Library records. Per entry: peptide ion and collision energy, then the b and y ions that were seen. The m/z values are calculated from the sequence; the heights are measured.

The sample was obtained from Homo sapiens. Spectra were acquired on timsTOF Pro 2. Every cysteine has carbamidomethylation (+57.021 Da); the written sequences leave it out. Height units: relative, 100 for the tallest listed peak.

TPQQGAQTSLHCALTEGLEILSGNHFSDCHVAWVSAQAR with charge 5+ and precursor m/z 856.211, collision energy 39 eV
246.156	42	y2
327.166	33	b3
374.215	43	y3
445.252	24	y4
455.225	49	b4
532.284	36	y5
575.286	23	b11++
583.283	15	b6
631.352	33	y6
642.817	37	y11++
655.301	41	b12++
690.820	60	b13++
711.342	14	b7
743.846	32	y13++
747.362	27	b14++
817.381	30	y14++
817.432	26	y7
885.910	28	y15++
888.469	100	y8
899.422	18	b9
971.442	58	y17++
987.537	36	y9
1011.981	37	b19++
1014.958	44	y18++
1068.523	31	b20++
1071.500	32	y19++
1149.565	33	b11
1284.627	15	y11
1399.654	24	y12

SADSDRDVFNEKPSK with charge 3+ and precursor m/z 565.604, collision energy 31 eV
331.198	77	y3
459.293	45	y4
588.335	41	y5
702.378	36	y6
731.334	64	b13++
747.290	41	b7
768.868	100	y13++
846.359	96	b8
849.446	62	y7

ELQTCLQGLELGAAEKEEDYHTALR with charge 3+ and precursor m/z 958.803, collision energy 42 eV
288.203	52	y2
371.193	66	b3
472.240	50	b4
632.271	43	b5
731.352	67	y12++
760.410	46	y6
851.923	64	y15++
873.413	51	b7
875.437	67	y7
916.445	48	y16++
972.987	69	y17++
1001.497	50	y18++
1057.999	73	b19++
1065.527	50	y19++
1122.069	67	y20++
1133.522	56	y9
1202.084	100	y21++
1252.608	52	y22++
1316.637	61	y23++

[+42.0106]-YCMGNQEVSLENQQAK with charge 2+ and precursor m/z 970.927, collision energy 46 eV
218.150	48	y2
588.310	22	y5
717.353	10	y6
830.437	54	y7
917.469	100	y8
1016.537	45	y9
1387.681	25	y12

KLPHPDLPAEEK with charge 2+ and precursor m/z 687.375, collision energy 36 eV
276.155	50	y2
476.235	62	y4
476.298	13	b4
573.288	50	y5
686.372	52	y6
688.378	100	b6
801.399	50	y7
801.462	64	b7
898.452	86	y8
969.552	28	b9
1035.510	45	y9
1098.594	27	b10
1132.563	17	y10
1227.637	25	b11

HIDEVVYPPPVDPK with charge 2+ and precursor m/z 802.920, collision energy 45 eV
366.177	100	b3
458.261	33	y4
495.220	93	b4
594.288	44	b5
652.366	38	y6
693.357	88	b6
749.419	41	y7
856.420	78	b7
912.483	37	y8
1011.551	46	y9
1110.619	26	y10
1246.647	6	b11
1354.689	51	y12

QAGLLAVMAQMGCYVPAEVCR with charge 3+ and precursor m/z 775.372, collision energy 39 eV
200.103	27	b2
366.179	33	y6++
370.208	28	b4
434.218	30	y3
483.293	20	b5
554.330	26	b6
563.261	7	y4
634.298	21	y5
653.398	25	b7
731.350	100	y6
735.320	4	y12++
784.439	39	b8
830.419	31	y7
855.476	19	b9
983.534	15	b10
993.482	30	y8
1098.525	26	y20++
1114.575	10	b11
1153.513	26	y9
1171.596	13	b12
1210.534	26	y10
1341.575	26	y11

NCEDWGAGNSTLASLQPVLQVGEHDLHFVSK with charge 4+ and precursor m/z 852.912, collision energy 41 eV
333.213	46	y3
480.282	69	y4
519.150	44	b4
556.280	60	y9++
617.341	60	y5
634.325	78	y11++
698.354	55	y12++
705.230	50	b5
730.425	16	y6
754.896	55	y13++
762.251	37	b6
804.431	38	y14++
833.288	63	b7
845.452	10	y7
852.957	60	y15++
890.310	25	b8
916.986	100	y16++
973.528	38	y17++
982.510	27	y8
1004.353	42	b9
1017.044	64	y18++
1052.563	29	y19++
1091.385	61	b10
1109.105	55	y20++
1111.553	4	y9
1159.629	35	y21++
1168.575	35	y10
1192.432	44	b11
1267.643	31	y11
1704.907	16	y15

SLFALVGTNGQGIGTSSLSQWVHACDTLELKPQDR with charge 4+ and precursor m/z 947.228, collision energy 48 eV
378.722	57	y6++
419.229	96	b4
515.257	60	y4
532.313	62	b5
631.381	36	b6
643.352	36	y5
789.451	67	b8
791.886	66	y13++
841.420	34	y14++
885.479	29	y7
903.493	27	b9
1098.547	100	y18++
1142.063	76	y19++
1185.579	75	y20++
1214.638	55	y10
1258.679	42	b13
1264.614	52	y22++
1349.666	42	y24++

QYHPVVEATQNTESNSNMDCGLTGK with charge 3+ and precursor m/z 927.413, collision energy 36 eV
429.188	66	b3
635.318	38	y6
642.271	95	y12++
684.831	69	b12++
750.345	66	y7
853.420	36	b7
881.386	52	y8
1025.505	100	b9
1082.460	18	y10
1283.536	36	y12

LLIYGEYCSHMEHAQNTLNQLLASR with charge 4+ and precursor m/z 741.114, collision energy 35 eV
333.188	41	y3
446.272	100	y4
559.356	28	y5
560.344	43	b5
687.415	33	y6
797.918	68	y14++
801.458	76	y7
914.542	38	y8
931.968	52	y16++
975.484	26	y17++
1015.589	25	y9
1024.454	59	b17++
1129.632	26	y10
1138.017	38	b19++
1230.063	43	y21++
1257.691	72	y11
1311.595	61	y22++

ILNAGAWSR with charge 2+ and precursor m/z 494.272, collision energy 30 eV
341.218	47	b3
448.230	28	y3
576.289	91	y5
647.326	50	y6
761.369	100	y7
874.453	67	y8